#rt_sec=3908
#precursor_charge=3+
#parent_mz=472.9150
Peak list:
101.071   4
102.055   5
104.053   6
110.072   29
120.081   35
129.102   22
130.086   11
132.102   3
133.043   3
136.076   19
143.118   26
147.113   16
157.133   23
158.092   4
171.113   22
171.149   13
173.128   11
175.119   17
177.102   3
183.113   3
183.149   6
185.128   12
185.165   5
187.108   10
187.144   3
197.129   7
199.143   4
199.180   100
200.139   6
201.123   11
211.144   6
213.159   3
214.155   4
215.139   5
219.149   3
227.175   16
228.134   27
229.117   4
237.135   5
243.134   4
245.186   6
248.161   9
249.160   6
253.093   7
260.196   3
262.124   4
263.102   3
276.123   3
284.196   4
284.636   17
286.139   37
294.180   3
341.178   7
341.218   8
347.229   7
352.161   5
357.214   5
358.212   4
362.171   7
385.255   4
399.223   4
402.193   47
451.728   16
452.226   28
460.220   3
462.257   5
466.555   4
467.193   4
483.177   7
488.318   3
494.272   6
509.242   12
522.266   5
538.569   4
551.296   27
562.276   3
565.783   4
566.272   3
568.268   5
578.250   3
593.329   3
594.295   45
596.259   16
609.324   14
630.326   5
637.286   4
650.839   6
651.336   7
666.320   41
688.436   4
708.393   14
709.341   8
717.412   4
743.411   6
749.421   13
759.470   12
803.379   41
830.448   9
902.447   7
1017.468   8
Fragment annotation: 147.113 y1 +K, 248.161 y2 +T, 347.229 y3 +V, 462.257 y4 +D, 609.324 y5 +F, 708.393 y6 +V, 483.177 b5, 596.259 b6 +L, 709.341 b7 +L, 129.102 y1-H2O, 130.086 y1-NH3, 578.250 b6-H2O, 101.071 a2, 568.268 a6, 110.072 immonium H, 120.081 immonium F, 133.043 immonium C(cam)
Candidate: GAHGC[Carbamidomethyl]LLVFDVTK (confidence 99%)
Monoisotopic mass: 1415.7231 Da; Mass error: +0.0 ppm; Explained intensity: 19%; Bonds covered: 8 of 12; Protein match: Rab11 (GL50803_001695, E2RU48); Species: Giardia intestinalis; Measured neutral mass: 1415.723 Da

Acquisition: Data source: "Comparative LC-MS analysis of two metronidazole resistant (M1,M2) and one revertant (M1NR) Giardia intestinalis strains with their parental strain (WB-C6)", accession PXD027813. Taxon: Giardia lamblia ATCC 50803. Recorded for this sample: material: trophozoite cells; medium: TYI-S-33; strain: WB-C6; genotype: parental, metronidazole sensitive. Digestion was done with trypsin. Mass spectrometer Q Exactive Plus, fragmentation HCD.